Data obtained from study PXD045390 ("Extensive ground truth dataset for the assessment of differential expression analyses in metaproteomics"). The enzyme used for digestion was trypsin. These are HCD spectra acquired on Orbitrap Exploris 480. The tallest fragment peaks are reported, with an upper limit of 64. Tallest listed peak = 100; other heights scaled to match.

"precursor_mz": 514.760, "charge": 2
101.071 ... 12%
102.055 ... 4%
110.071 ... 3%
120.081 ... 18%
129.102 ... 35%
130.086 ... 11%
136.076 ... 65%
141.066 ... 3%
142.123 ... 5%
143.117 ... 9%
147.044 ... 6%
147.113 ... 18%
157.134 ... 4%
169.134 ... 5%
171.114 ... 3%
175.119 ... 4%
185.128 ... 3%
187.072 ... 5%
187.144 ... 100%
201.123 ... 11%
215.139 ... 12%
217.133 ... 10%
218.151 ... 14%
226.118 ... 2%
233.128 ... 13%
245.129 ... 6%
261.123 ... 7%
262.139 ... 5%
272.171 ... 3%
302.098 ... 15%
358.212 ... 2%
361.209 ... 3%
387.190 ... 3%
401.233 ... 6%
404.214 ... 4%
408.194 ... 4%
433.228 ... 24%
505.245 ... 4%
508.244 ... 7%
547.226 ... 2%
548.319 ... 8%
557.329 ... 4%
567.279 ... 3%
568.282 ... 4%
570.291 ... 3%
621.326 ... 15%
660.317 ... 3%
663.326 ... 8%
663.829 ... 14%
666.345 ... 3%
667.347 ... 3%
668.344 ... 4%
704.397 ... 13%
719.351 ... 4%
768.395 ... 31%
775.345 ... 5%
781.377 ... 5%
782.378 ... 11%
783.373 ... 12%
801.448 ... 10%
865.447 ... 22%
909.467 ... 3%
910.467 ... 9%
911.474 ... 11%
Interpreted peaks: y1 at 147.11, y2 at 262.14, y3 at 361.21, y4 at 508.24, y5 at 621.33, y6 at 768.40, y7 at 865.45, y7 2+ at 433.23, b2 at 261.12, b3 at 408.19, y1-H2O at 129.10, y1-NH3 at 130.09, y5-CH4SO at 557.33, y6-CH4SO at 704.40, y7-CH4SO at 801.45, a2 at 233.13, int(PFL) at 358.21, int(PFLM[+15.9949]) at 505.25, Imm-F at 120.08, Imm-Y at 136.08
Best match: YPFLM[+15.9949]VDK, confident, 99%
Mods: oxidation on M5
Intensity explained: 46%
Cleavages seen: 7 of 7
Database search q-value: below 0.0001
Precursor neutral mass: 1027.505 Da
Stretches of unproven order: none
Probably mixed in: TIADDIKDVYGEAK/3 at m/z 513.26, with b2 at 215.14, y2 at 218.15, y4 at 404.21, y5 at 567.28, y6 at 666.35, y7 at 781.38, y8 at 909.47